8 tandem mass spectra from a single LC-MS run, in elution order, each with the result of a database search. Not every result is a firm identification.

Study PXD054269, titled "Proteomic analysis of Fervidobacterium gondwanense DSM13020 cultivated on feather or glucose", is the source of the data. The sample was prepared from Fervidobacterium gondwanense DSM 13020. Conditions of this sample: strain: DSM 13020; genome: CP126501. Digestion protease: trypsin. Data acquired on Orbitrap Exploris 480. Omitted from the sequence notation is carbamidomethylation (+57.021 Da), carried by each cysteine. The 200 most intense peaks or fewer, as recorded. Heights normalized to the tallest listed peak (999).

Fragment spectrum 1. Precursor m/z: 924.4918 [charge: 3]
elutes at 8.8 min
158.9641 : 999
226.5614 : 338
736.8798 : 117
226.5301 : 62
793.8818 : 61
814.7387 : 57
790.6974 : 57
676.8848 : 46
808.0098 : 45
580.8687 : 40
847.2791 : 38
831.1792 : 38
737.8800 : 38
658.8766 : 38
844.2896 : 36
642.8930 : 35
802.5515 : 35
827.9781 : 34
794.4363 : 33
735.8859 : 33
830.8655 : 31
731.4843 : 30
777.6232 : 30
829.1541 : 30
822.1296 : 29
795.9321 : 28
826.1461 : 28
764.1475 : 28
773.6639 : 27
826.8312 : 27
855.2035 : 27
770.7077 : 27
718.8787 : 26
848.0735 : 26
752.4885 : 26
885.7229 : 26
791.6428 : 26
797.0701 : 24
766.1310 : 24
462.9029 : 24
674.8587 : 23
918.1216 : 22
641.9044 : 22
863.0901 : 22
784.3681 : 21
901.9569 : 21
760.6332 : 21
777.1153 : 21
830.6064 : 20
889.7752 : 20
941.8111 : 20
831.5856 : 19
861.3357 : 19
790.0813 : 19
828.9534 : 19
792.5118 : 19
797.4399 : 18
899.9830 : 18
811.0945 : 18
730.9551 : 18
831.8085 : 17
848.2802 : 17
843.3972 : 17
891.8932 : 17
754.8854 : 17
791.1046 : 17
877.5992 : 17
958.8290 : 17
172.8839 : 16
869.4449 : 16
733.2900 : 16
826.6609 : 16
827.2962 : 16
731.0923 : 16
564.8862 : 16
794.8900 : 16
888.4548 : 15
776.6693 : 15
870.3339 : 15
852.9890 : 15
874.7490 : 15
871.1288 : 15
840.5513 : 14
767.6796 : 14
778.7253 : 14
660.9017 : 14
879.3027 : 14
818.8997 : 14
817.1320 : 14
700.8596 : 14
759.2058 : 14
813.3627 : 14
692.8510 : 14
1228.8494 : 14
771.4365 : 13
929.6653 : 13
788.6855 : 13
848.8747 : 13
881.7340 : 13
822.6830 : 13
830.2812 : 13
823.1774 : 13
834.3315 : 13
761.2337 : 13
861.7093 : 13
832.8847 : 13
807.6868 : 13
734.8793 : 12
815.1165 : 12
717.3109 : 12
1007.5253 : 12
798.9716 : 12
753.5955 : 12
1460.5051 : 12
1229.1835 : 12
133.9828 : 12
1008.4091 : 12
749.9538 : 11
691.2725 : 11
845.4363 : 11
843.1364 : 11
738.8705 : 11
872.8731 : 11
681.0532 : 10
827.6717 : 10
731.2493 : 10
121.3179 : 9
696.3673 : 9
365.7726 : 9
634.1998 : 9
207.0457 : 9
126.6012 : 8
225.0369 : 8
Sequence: unassigned

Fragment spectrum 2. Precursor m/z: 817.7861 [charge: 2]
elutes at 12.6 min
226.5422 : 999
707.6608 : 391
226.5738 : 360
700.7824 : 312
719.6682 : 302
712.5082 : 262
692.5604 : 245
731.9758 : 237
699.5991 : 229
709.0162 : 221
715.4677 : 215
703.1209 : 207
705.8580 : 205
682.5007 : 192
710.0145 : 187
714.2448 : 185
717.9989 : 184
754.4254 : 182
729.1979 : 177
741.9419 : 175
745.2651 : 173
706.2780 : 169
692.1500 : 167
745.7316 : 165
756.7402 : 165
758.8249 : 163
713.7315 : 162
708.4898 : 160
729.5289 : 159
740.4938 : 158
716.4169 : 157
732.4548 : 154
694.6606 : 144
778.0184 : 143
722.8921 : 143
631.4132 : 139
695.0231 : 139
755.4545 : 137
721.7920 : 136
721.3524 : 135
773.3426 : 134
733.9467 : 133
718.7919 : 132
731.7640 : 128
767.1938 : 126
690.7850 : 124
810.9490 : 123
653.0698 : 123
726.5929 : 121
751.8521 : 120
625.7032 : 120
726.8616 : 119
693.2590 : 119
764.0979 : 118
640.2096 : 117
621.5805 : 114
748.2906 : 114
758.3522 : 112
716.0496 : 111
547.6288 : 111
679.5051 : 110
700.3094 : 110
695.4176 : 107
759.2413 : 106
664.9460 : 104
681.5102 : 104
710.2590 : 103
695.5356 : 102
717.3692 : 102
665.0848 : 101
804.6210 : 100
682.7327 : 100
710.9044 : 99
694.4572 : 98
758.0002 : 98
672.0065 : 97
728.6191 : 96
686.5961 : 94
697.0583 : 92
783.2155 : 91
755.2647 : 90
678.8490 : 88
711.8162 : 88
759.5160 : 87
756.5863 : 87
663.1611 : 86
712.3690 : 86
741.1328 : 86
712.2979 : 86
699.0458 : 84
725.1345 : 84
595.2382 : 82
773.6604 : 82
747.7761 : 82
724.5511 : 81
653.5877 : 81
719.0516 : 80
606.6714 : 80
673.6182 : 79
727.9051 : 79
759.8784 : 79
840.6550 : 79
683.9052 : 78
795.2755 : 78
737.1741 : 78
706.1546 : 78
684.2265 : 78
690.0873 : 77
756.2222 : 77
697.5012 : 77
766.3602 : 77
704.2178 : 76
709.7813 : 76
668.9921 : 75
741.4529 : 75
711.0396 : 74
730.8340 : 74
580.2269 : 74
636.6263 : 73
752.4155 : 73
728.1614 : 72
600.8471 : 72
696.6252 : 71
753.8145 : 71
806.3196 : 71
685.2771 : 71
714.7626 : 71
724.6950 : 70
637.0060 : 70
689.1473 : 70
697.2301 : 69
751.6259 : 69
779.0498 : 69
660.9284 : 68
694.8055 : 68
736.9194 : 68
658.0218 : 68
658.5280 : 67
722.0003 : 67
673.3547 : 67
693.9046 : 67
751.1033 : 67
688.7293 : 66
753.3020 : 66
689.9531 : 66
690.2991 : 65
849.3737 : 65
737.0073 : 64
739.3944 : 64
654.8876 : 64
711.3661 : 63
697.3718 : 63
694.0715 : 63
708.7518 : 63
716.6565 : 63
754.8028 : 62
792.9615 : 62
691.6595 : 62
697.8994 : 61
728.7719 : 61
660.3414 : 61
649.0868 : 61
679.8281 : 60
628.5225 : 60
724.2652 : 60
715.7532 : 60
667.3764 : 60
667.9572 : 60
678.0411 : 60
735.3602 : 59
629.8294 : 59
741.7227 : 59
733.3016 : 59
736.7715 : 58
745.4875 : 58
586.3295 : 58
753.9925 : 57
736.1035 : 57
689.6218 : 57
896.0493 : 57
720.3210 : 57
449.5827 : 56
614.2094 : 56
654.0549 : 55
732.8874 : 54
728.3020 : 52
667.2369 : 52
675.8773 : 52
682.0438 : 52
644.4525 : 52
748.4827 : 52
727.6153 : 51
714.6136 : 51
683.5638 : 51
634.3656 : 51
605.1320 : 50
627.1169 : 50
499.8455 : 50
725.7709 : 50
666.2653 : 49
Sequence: no reliable match

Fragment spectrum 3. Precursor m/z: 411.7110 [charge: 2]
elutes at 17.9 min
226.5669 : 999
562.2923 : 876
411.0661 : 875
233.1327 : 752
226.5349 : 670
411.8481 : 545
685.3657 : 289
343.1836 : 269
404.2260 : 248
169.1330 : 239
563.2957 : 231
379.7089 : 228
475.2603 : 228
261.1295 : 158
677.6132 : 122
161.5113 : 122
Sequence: M(ox)LSAGATR
How sure: 85%
Mass error: +1.1 ppm
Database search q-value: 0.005
Source protein: Deoxyribose-phosphate aldolase (deoC, A0A1M7RTX6)
Residues the ladder does not order: M1-L2, G5-R8
Fragment annotation: 404.2260 (y(4)), 475.2603 (y(5) +A), 562.2923 (y(6) +S), 261.1295 (b(2) +M(ox)L), 233.1327 (a(2)), 379.7089 (precursor-CH4SO^2), 563.2957 (y(6) iso1)

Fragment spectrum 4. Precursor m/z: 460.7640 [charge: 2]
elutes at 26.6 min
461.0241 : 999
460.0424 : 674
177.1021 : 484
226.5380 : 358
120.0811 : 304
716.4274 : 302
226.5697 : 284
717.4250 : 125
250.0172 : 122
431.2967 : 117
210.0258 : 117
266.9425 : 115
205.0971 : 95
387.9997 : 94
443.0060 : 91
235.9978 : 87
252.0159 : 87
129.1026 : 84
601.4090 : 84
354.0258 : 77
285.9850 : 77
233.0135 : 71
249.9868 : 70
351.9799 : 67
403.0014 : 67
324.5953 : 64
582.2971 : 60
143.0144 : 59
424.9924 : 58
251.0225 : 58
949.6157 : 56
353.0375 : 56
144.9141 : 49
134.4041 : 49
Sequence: GFDGLVGKK
How sure: 65%
Fragment annotation: 431.2967 (y(4)), 601.4090 (y(6) +GL), 716.4274 (y(7) +D), 205.0971 (b(2) +GF), 129.1026 (y(1)-H2O), 177.1021 (a(2)), 120.0811 (imm. F), 717.4250 (y(7) iso1)

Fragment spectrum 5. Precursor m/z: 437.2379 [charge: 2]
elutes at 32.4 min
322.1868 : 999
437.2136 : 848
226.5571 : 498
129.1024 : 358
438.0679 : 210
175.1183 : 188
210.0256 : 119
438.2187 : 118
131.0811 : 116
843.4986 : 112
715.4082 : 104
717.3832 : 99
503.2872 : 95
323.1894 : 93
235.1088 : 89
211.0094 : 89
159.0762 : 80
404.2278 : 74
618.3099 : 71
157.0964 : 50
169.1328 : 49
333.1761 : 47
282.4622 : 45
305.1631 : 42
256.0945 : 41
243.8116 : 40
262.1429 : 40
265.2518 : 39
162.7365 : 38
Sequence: GVVDGLADK
How sure: 90%
Mass error: +1.0 ppm
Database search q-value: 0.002
Source protein: Beta-lysine 5,6-aminomutase alpha subunit (SAMN02745226_01364, A0A1M7SYK7)
Residues the ladder does not order: G1-V2, G5-L6, D8-K9
Fragment annotation: 262.1429 (y(2) +DK), 333.1761 (y(3) +A), 503.2872 (y(5) +GL), 618.3099 (y(6) +D), 717.3832 (y(7) +V), 157.0964 (b(2) +GV), 129.1024 (a(2))

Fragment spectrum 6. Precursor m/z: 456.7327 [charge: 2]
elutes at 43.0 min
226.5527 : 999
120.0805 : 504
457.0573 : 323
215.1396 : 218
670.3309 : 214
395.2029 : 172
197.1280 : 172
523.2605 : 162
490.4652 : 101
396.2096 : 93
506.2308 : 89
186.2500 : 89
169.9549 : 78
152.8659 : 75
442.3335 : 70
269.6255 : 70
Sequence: ELFQGYR
How sure: 90%
Mass error: +0.8 ppm
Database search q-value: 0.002
Source protein: D-ornithine 4,5-aminomutase E subunit (SAMN02745226_00309, A0A1M7RXY4)
Residues the ladder does not order: E1-L2, G5-R7
Fragment annotation: 395.2029 (y(3) +GYR), 523.2605 (y(4) +Q), 670.3309 (y(5) +F), 506.2308 (y(4)-NH3), 215.1396 (a(2)), 120.0805 (imm. F), 396.2096 (y(3) iso1)

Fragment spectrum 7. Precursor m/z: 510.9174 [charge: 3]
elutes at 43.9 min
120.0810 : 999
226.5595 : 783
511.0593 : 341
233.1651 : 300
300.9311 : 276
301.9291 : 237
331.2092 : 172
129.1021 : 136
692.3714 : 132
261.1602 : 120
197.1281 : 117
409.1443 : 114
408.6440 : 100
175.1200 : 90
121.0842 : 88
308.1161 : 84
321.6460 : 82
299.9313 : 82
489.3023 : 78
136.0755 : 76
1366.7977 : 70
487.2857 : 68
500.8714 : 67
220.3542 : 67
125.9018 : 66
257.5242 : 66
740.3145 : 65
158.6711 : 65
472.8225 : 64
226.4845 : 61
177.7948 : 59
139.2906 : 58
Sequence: IAHECEVDFVGVR
How sure: 85%
Mass error: +0.5 ppm
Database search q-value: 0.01
Source protein: Galactokinase (SAMN02745226_01405, A0A1M7SZW2)
Residues the ladder does not order: I1-E6, D8-V10, G11-V12
Fragment annotation: 175.1200 (y(1) +R), 331.2092 (y(3) +GV), 692.3714 (y(6) +DFV), 740.3145 (b(6)), 120.0810 (imm. F), 121.0842 (imm. F iso1)

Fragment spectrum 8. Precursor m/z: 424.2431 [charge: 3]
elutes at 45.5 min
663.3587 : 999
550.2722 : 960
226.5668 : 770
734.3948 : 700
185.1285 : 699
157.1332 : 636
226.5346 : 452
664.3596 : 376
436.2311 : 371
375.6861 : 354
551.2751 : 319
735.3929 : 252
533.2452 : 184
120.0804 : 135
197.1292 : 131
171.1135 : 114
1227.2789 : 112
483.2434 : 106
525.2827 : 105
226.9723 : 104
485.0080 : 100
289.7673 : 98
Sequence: no reliable match